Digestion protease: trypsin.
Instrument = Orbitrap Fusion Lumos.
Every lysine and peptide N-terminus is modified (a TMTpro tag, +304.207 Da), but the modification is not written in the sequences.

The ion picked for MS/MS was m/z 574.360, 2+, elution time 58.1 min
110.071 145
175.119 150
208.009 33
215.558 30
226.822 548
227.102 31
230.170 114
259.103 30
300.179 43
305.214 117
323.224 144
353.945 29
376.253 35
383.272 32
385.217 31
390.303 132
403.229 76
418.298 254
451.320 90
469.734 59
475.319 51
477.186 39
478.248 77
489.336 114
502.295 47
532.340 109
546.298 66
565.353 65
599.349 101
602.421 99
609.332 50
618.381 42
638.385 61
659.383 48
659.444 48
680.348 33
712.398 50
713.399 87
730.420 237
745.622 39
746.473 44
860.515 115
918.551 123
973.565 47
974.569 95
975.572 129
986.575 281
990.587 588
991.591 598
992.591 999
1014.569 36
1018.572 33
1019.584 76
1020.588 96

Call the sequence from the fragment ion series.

The uncharged mass of the precursor at m/z 574.360 (2+) is 1146.705 Da.

y series, C-terminal end first, starting from the mass of water plus a proton (19.018):
y1 175.119: +156.101 = R
y 546.298: +371.179 = unidentified residues
y 659.383: +113.085 = L/I
y 730.420: +71.037 = A
How far from the last y ion to MH+? 417.29 = L/I with the terminal +304.21

Stepping through the b ions from the N-terminus, beginning from a proton (1.007):
b1 418.298: +417.291 = L/I with the terminal +304.21
b2 489.336: +71.038 = A
b3 602.421: +113.085 = L/I
b4 659.444: +57.023 = G
b5 746.473: +87.029 = S
b 860.515: +114.042 = a gap consistent with N, or G + G
From the final b ion to the whole peptide (MH+ minus water): 269.19 = a gap (could be L/I + R, in either order)

Across the two ladders, b 860.515 to the complement of y 175.119: 113.09 = L/I

From these steps alone: LALGS{114.042}LR. Read L as L or I.

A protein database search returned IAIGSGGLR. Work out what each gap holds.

114.042: GG, 114.043 by calculation
Whole peptide: calculated 1146.705 Da, measured 1146.705.

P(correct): 0.99
Annotated peaks:
418.298: b_1
730.420: y_8
175.119: y_1
390.303: a_1
305.214: intact tag
860.515: b_7
489.336: b_2
602.421: b_3
713.399: y_8-17
546.298: y_6
565.353: prec-18^2
659.444: b_4
659.383: y_7
746.473: b_5
385.217: y_4-17
259.103: internal-GSGG